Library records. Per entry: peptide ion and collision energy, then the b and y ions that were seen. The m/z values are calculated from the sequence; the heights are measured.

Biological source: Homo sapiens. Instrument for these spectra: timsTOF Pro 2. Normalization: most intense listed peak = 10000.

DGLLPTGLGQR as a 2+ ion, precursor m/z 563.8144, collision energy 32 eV
productMz = 286.140 y = 3547 ann = b3
productMz = 360.199 y = 2328 ann = y3
productMz = 399.224 y = 288 ann = b4
productMz = 473.283 y = 4014 ann = y4
productMz = 496.277 y = 1841 ann = b5
productMz = 530.305 y = 3635 ann = y5
productMz = 631.352 y = 2350 ann = y6
productMz = 728.405 y = 10000 ann = y7
productMz = 767.430 y = 2749 ann = b8
productMz = 841.489 y = 3813 ann = y8

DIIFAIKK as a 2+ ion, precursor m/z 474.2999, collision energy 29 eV
productMz = 275.208 y = 4792 ann = y2
productMz = 342.202 y = 5811 ann = b3
productMz = 388.292 y = 4717 ann = y3
productMz = 459.329 y = 10000 ann = y4
productMz = 560.308 y = 3472 ann = b5
productMz = 606.397 y = 3699 ann = y5
productMz = 719.481 y = 7285 ann = y6
productMz = 832.565 y = 2529 ann = y7

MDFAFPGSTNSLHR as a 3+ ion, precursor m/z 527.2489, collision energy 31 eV
productMz = 394.143 y = 3130 ann = b3
productMz = 425.262 y = 4202 ann = y3
productMz = 436.223 y = 1871 ann = y8++
productMz = 465.180 y = 2301 ann = b4
productMz = 484.749 y = 10000 ann = y9++
productMz = 512.294 y = 4233 ann = y4
productMz = 558.283 y = 2607 ann = y10++
productMz = 593.802 y = 3098 ann = y11++
productMz = 626.337 y = 2791 ann = y5
productMz = 727.385 y = 2515 ann = y6
productMz = 814.417 y = 1043 ann = y7
productMz = 871.438 y = 2332 ann = y8
productMz = 968.491 y = 2668 ann = y9
productMz = 1115.559 y = 3005 ann = y10

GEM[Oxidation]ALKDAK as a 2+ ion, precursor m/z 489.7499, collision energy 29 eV
productMz = 334.107 y = 10000 ann = b3
productMz = 574.356 y = 8647 ann = y5
productMz = 645.393 y = 5186 ann = y6
productMz = 761.350 y = 6616 ann = b7
productMz = 792.428 y = 5640 ann = y7

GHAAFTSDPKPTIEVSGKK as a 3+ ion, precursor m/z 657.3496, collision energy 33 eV
productMz = 266.125 y = 4707 ann = b3
productMz = 332.229 y = 1765 ann = y3
productMz = 337.162 y = 4866 ann = b4
productMz = 479.782 y = 6201 ann = y9++
productMz = 484.230 y = 6846 ann = b5
productMz = 506.746 y = 5776 ann = b10++
productMz = 518.330 y = 1711 ann = y5
productMz = 592.356 y = 10000 ann = y11++
productMz = 647.372 y = 9946 ann = y6
productMz = 672.310 y = 6099 ann = b7
productMz = 726.859 y = 6899 ann = b14++
productMz = 787.337 y = 5024 ann = b8
productMz = 817.443 y = 7007 ann = y15++
productMz = 852.962 y = 7007 ann = y16++
productMz = 861.504 y = 7646 ann = y8
productMz = 884.390 y = 4224 ann = b9
productMz = 888.481 y = 8291 ann = y17++
productMz = 958.557 y = 4331 ann = y9
productMz = 1012.485 y = 3743 ann = b10

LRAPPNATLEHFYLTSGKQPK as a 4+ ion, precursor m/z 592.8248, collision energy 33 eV
productMz = 244.166 y = 2610 ann = y2
productMz = 325.193 y = 10000 ann = b6++
productMz = 341.230 y = 3665 ann = b3
productMz = 372.224 y = 4658 ann = y3
productMz = 500.319 y = 4534 ann = y4
productMz = 557.341 y = 5464 ann = y5
productMz = 644.373 y = 8198 ann = y6
productMz = 649.378 y = 3726 ann = b6
productMz = 674.362 y = 5220 ann = b12++
productMz = 720.415 y = 4285 ann = b7
productMz = 745.420 y = 5591 ann = y7
productMz = 812.436 y = 8198 ann = b14++
productMz = 860.457 y = 6895 ann = y15++
productMz = 934.547 y = 621 ann = b9
productMz = 1021.568 y = 6523 ann = y9
productMz = 1063.589 y = 4597 ann = b10
productMz = 1305.695 y = 4224 ann = y11

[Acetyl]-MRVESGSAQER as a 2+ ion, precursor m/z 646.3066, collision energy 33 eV
productMz = 429.228 y = 2031 ann = b3
productMz = 432.220 y = 10000 ann = y3
productMz = 558.270 y = 4688 ann = b4
productMz = 645.302 y = 4727 ann = b5
productMz = 647.311 y = 4922 ann = y6
productMz = 863.385 y = 5195 ann = y8